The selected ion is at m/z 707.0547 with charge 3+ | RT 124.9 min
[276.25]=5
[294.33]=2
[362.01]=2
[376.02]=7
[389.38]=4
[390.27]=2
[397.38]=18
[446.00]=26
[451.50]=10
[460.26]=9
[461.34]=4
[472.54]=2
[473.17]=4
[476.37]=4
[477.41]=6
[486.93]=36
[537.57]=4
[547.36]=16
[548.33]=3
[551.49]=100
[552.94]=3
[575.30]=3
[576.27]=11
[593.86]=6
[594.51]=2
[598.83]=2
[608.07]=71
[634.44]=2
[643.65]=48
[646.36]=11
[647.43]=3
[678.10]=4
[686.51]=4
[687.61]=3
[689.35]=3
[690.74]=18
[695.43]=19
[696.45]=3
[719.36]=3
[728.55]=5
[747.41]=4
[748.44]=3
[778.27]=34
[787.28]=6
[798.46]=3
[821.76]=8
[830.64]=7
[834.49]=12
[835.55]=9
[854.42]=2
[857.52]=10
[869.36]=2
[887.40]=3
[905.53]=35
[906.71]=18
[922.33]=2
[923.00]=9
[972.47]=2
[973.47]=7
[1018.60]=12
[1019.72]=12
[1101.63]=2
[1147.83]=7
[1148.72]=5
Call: [TMT6plex]-K[TMT6plex]YC[Trioxidation]AEIASTVSALTR
Confidence in the match: 85%
Calculated monoisotopic mass: 2118.1397 Da
Mass error: +1.2 ppm
Backbone bonds with an ion: 12 of 14
Protein's organism: Paratrimastix pyriformis
Order taken from the database: Y2-C3, T14-R15
Assignments:
276.25: y2
389.38: y3
460.26: y4
547.36: y5
646.36: y6
747.41: y7
834.49: y8
905.53: y9
1018.60: y10
294.33: b1++
451.50: b3++
972.47: b4
486.93: b4++
1101.63: b5
551.49: b5++
608.07: b6++
643.65: b7++
830.64: b11++
821.76: b11-H2O++ or b11-NH3++
548.33: y5 isotope
647.43: y6 isotope
906.71: y9 isotope

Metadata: Sample: Paratrimastix pyriformis. Sample conditions: material: cells; tmt channels: differential centrifugation subcellular fractions (LOPIT). The peptides come from proteins digested with trypsin. Setup: Orbitrap Fusion, CID. Expect fragment mass errors of up to 0.5 m/z.